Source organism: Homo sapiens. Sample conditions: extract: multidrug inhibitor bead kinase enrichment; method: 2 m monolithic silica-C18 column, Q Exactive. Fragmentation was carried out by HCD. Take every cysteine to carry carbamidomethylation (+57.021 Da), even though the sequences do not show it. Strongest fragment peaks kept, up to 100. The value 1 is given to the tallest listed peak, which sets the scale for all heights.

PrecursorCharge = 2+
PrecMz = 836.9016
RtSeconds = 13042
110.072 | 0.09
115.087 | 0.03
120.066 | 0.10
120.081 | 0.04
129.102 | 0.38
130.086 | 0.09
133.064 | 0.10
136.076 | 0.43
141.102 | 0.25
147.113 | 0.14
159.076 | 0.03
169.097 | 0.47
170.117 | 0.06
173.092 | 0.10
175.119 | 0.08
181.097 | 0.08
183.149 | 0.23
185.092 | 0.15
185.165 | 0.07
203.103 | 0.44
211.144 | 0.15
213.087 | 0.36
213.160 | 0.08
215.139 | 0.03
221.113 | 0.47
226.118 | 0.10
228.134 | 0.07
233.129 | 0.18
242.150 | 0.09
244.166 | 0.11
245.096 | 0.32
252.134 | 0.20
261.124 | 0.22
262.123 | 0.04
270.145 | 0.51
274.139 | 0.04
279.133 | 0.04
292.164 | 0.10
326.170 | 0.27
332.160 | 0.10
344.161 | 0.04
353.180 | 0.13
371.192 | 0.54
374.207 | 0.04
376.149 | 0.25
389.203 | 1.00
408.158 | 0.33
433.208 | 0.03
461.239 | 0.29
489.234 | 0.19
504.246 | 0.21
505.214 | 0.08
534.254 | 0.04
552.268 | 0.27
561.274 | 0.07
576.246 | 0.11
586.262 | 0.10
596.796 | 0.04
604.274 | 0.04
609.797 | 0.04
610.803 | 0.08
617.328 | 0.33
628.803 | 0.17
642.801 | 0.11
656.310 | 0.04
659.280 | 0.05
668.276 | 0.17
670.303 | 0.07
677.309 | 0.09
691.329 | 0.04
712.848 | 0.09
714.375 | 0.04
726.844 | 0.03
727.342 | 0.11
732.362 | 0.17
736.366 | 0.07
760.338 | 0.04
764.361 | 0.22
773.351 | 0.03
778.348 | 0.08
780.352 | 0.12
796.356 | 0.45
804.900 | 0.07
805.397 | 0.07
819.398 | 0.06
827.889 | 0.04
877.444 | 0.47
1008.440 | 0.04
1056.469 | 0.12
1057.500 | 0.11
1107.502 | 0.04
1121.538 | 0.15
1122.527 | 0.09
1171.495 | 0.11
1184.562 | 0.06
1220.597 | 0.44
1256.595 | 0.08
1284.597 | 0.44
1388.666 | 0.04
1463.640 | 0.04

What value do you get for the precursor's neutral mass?
It comes to 1671.789 Da, via (m/z − 1.00728) × 2.

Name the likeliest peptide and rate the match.
LPDYKPYPM(+15.99)YPATT
Conf.: 99%

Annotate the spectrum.
mz,ion
389.203,y4
371.192,y4-H2O
270.145,internal PAT
877.444,b7
221.113,y2
169.097,internal PA
796.356,y7
203.103,y2-H2O
1220.597,b10-CH4SO
1284.597,b10
136.076,Y immonium
213.087,internal PD
617.328,b5
408.158,internal YPM(+15.99)
245.096,internal PM(+15.99)
461.239,a4
552.268,y5
326.170,b3
376.149,internal PDY
141.102,internal PA-CO
183.149,a2
261.124,internal PY
764.361,internal PDYKPY
504.246,internal PDYK
252.134,internal PAT-H2O
489.234,b4
233.129,internal PY-CO
668.276,internal PYPM(+15.99)Y
211.144,b2
1121.538,b9
185.092,internal PD-CO
1056.469,y9
780.352,y13 2+
642.801,b10 2+
576.246,internal PM(+15.99)YPA
120.066,y1
173.092,internal AT
292.164,internal YK
332.160,internal YPA
1256.595,a10
505.214,internal PYPM(+15.99)
778.348,y7-H2O
805.397,parent-CH4SO 2+ M+1
561.274,b9 2+
804.900,parent-CH4SO 2+
1184.562,y10
534.254,y5-H2O
827.889,parent-H2O 2+
691.329,b11 2+
714.375,b6
274.139,y3-H2O
726.844,b12 2+
433.208,internal YPAT